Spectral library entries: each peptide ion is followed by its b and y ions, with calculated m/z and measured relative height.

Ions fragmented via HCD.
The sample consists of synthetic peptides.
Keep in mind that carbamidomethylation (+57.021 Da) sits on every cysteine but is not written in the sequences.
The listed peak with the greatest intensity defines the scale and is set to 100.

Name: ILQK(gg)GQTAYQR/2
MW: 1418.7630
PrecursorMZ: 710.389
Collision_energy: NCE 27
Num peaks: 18
175.119 11 y1+
227.175 14 b2+
303.178 15 y2+
355.234 18 b3+
466.241 20 y3+
533.275 15 y8++
537.278 16 y4+
638.326 25 y5+
653.847 50 y10++
766.384 16 y6+
782.452 6 b6+
823.406 100 y7+
883.500 6 b7+
954.537 9 b8+
1065.544 69 y8+
1117.600 6 b9+
1193.602 39 y9+
1245.659 4 b10+

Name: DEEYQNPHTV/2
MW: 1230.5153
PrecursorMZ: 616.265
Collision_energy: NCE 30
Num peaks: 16
110.071 3 immonium H
118.086 2 y1+
219.134 3 y2+
245.077 100 b2+
348.177 2 y6++
356.193 41 y3+
374.119 67 b3+
429.709 3 y7++
453.246 64 y4+
537.183 9 b4+
567.289 30 y5+
665.241 3 b5+
695.347 31 y6+
779.284 2 b6+
858.410 45 y7+
987.453 29 y8+

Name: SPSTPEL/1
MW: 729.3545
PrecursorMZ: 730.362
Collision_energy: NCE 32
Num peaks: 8
185.092 18 b2+
261.145 7 y2+
272.124 4 b3+
358.197 100 y3+
373.172 14 b4+
459.245 13 y4+
599.267 3 b6+
643.330 2 y6+

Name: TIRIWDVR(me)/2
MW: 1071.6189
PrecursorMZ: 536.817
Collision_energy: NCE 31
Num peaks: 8
189.135 7 y1+
215.139 3 b2+
288.203 100 y2+
371.240 3 b3+
589.309 2 y4+
702.393 4 y5+
785.430 84 b6+
884.499 2 b7+

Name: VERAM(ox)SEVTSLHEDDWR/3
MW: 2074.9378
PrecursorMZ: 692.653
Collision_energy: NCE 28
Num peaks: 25
175.119 2 y1+
361.198 100 y2+
410.187 4 b7++
429.180 17 y6++
459.721 2 b8++
476.225 2 y3+
485.723 4 y7++
529.239 5 y8++
579.762 8 y9++
591.252 6 y4+
629.297 1 y10++
678.832 8 b12++
720.295 16 y5+
743.354 2 b13++
800.867 5 b14++
819.367 7 b7+
857.354 21 y6+
858.381 80 b15++
918.435 4 b8+
970.438 5 y7+
1019.483 2 b9+
1057.470 5 y8+
1106.515 5 b10+
1158.517 4 y9+
1219.599 11 b11+

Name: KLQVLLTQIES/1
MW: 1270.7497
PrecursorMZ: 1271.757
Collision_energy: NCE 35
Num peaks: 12
242.186 13 b2+
348.177 3 y3+
370.245 35 b3+
469.313 62 b4+
476.235 3 y4+
577.283 3 y5+
582.397 100 b5+
695.481 94 b6+
796.529 45 b7+
924.588 52 b8+
1037.672 35 b9+
1166.714 14 b10+

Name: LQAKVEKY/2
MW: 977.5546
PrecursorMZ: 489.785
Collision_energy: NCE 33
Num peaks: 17
182.081 71 y1+
242.150 69 b2+
310.176 34 y2+
313.187 13 b3+
333.695 23 y5++
369.213 6 y6++
399.248 12 b7++
433.243 45 y7++
439.219 19 y3+
441.282 6 b4+
538.287 18 y4+
540.350 18 b5+
666.382 38 y5+
669.393 18 b6+
737.419 100 y6+
797.488 11 b7+
865.478 48 y7+

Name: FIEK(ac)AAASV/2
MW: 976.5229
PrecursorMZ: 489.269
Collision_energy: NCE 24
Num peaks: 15
118.086 48 y1+
205.118 100 y2+
261.160 16 b2+
276.155 10 y3+
316.176 2 b5++
347.193 4 y4+
351.695 12 b6++
387.213 10 b7++
390.202 3 b3+
430.729 3 b8++
560.308 9 b4+
631.345 28 b5+
702.382 53 b6+
773.419 41 b7+
860.451 11 b8+

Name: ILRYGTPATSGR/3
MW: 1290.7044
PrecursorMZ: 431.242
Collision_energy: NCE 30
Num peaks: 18
175.119 24 y1+
210.614 2 y4++
227.175 4 b2+
232.140 8 y2+
294.659 63 y6++
319.172 27 y3+
352.708 2 b6++
383.277 7 b3+
401.235 6 b7++
420.220 100 y4+
491.257 71 y5+
533.275 14 y10++
559.304 5 b11++
588.310 50 y6+
589.817 24 y11++
603.361 12 b5+
704.409 58 b6+
872.499 4 b8+

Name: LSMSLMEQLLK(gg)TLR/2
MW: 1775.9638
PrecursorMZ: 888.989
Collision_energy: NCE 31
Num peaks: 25
175.119 21 y1+
201.123 17 b2+
288.203 14 y2+
332.164 13 b3+
389.251 47 y3+
419.196 22 b4+
623.353 7 y9++
631.389 58 y4+
663.320 4 b6+
679.895 5 y10++
723.411 9 y11++
744.473 52 y5+
788.931 9 y12++
792.363 5 b7+
832.447 14 y13++
857.557 38 y6+
920.422 11 b8+
985.615 57 y7+
1033.506 7 b9+
1114.658 89 y8+
1245.698 100 y9+
1358.782 21 y10+
1388.728 4 b11+
1445.814 24 y11+
1576.855 3 y12+

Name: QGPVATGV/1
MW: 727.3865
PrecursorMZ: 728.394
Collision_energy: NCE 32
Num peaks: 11
175.108 17 y2+
186.087 22 b2+
276.155 22 y3+
283.140 48 b3+
347.193 35 y4+
382.208 61 b4+
453.246 70 b5+
543.314 100 y6+
554.293 26 b6+
600.335 17 y7+
611.315 26 b7+

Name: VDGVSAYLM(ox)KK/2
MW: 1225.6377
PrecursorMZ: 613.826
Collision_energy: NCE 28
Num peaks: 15
147.113 21 y1+
215.103 17 b2+
272.124 46 b3+
371.193 7 b4+
385.217 7 y6++
428.733 9 y7++
458.225 5 b5+
506.778 42 y9++
535.327 8 y4+
564.292 32 y10++
698.391 20 y5+
769.428 23 y6+
856.460 100 y7+
1012.550 26 y9+
1127.577 17 y10+